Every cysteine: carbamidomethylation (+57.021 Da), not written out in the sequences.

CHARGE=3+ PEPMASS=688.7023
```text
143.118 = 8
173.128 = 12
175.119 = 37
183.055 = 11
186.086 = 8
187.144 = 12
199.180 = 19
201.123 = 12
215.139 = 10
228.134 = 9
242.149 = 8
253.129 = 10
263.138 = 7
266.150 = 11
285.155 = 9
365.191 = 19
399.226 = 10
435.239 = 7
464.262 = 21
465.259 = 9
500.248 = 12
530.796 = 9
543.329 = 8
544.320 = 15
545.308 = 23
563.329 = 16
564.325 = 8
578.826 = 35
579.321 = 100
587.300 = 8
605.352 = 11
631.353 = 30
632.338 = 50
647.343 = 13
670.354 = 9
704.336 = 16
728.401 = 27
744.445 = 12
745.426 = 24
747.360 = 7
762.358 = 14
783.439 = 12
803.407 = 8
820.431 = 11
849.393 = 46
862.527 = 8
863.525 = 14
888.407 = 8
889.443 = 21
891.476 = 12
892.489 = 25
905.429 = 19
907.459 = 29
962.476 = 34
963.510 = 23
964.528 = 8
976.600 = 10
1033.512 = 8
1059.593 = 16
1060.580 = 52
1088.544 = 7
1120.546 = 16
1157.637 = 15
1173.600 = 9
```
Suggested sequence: VQHVVQESPPAFLSGLAQ(+0.98)R
Probability correct: 99%
Mods: deamidation on Q18
Monoisotopic mass: 2063.0800 Da
Bonds covered: 13 of 18
Protein match: General transcription and DNA repair factor IIH helicase subunit XPD (ERCC2, P18074)
Protein's organism: Homo sapiens
Stretches of unproven order: V1-Q2, Q6-E7, G15-Q18
Peak identities:
173.128: int. LS-CO
175.119: y1
201.123: int. LS
228.134: b2
242.149: int. GLA
266.150: int. PPA
365.191: b3
464.262: b4
530.796: y10²⁺
545.308: y5
563.329: b5
579.321: y11²⁺
632.338: y6
728.401: y7-NH3
745.426: y7
803.407: b7-NH3
820.431: b7
889.443: b8-H2O
892.489: y8
907.459: b8
963.510: y9
1060.580: y10
1157.637: y11

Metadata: Derived from Homo sapiens. Sample conditions: run type: fraction series; strain: Jurkat; material: cell lysate; extract: ubiquitinated peptides (COFRADIC enrichment); method: Q Exactive. Protease for the digest: trypsin. Fragmented using HCD.